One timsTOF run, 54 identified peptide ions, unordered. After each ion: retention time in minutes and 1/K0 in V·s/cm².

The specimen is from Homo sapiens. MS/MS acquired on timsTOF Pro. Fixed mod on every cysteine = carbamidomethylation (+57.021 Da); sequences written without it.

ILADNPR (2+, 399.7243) RT 20.0 min; 1/K0 = 0.789
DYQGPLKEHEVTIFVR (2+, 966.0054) RT 56.6 min; 1/K0 = 1.205
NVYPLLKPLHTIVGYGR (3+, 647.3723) RT 67.7 min; 1/K0 = 0.932
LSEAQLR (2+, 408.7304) RT 24.6 min; 1/K0 = 0.792
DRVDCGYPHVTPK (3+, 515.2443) RT 27.2 min; 1/K0 = 0.860
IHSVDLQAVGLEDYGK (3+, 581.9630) RT 57.9 min; 1/K0 = 0.833
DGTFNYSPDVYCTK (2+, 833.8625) RT 53.7 min; 1/K0 = 1.064
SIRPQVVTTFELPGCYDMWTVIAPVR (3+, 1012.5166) RT 100.0 min; 1/K0 = 1.084
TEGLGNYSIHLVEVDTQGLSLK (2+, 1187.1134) RT 80.5 min; 1/K0 = 1.299
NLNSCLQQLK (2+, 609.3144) RT 43.3 min; 1/K0 = 0.935
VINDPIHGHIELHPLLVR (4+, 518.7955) RT 59.8 min; 1/K0 = 0.898
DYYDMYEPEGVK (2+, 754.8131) RT 55.8 min; 1/K0 = 1.040
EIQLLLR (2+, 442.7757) RT 55.4 min; 1/K0 = 0.805
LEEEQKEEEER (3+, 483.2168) RT 14.8 min; 1/K0 = 0.770
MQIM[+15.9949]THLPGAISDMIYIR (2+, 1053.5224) RT 81.1 min; 1/K0 = 1.279
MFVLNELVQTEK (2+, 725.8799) RT 75.3 min; 1/K0 = 1.035
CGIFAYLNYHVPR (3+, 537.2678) RT 70.4 min; 1/K0 = 0.874
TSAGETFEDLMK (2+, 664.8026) RT 60.8 min; 1/K0 = 0.959
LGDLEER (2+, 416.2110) RT 25.4 min; 1/K0 = 0.796
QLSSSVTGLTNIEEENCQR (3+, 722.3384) RT 54.9 min; 1/K0 = 0.952
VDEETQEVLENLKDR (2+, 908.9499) RT 53.0 min; 1/K0 = 1.200
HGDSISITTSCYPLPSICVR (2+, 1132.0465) RT 71.4 min; 1/K0 = 1.247
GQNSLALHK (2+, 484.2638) RT 14.6 min; 1/K0 = 0.825
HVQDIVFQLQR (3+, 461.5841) RT 53.1 min; 1/K0 = 0.764
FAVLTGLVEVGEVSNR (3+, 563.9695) RT 82.5 min; 1/K0 = 0.857
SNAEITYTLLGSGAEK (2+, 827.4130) RT 59.3 min; 1/K0 = 1.069
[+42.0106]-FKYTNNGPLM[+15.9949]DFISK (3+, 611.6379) RT 67.6 min; 1/K0 = 0.858
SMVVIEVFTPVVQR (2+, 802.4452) RT 85.1 min; 1/K0 = 1.056
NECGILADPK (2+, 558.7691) RT 33.5 min; 1/K0 = 0.906
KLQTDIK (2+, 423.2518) RT 9.1 min; 1/K0 = 0.788
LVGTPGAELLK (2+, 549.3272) RT 52.2 min; 1/K0 = 0.891
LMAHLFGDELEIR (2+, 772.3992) RT 69.8 min; 1/K0 = 1.079
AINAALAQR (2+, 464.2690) RT 28.3 min; 1/K0 = 0.840
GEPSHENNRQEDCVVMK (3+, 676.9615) RT 19.6 min; 1/K0 = 0.887
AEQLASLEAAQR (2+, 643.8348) RT 38.8 min; 1/K0 = 0.950
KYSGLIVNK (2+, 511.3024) RT 24.6 min; 1/K0 = 0.863
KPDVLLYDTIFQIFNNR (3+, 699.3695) RT 103.6 min; 1/K0 = 0.873
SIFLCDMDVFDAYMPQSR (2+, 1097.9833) RT 100.5 min; 1/K0 = 1.215
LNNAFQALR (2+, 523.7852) RT 43.7 min; 1/K0 = 0.857
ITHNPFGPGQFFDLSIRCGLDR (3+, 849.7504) RT 77.6 min; 1/K0 = 0.998
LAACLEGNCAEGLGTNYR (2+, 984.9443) RT 51.5 min; 1/K0 = 1.141
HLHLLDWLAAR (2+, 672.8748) RT 71.8 min; 1/K0 = 0.993
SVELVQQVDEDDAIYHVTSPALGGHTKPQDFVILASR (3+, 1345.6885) RT 80.9 min; 1/K0 = 1.299
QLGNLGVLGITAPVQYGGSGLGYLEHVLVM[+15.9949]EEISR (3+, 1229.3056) RT 106.3 min; 1/K0 = 1.211
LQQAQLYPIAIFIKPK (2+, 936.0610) RT 81.3 min; 1/K0 = 1.252
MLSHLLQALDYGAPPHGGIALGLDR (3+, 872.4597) RT 82.5 min; 1/K0 = 1.111
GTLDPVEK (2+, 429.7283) RT 26.9 min; 1/K0 = 0.784
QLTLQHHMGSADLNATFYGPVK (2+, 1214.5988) RT 56.1 min; 1/K0 = 1.297
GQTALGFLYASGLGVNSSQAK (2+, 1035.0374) RT 79.3 min; 1/K0 = 1.203
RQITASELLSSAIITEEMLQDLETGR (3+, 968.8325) RT 106.7 min; 1/K0 = 1.044
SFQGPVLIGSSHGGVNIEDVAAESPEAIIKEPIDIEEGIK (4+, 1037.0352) RT 94.1 min; 1/K0 = 1.027
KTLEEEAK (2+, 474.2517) RT 0.7 min; 1/K0 = 0.827
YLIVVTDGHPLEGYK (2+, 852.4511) RT 58.9 min; 1/K0 = 1.144
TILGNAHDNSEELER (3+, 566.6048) RT 34.9 min; 1/K0 = 0.857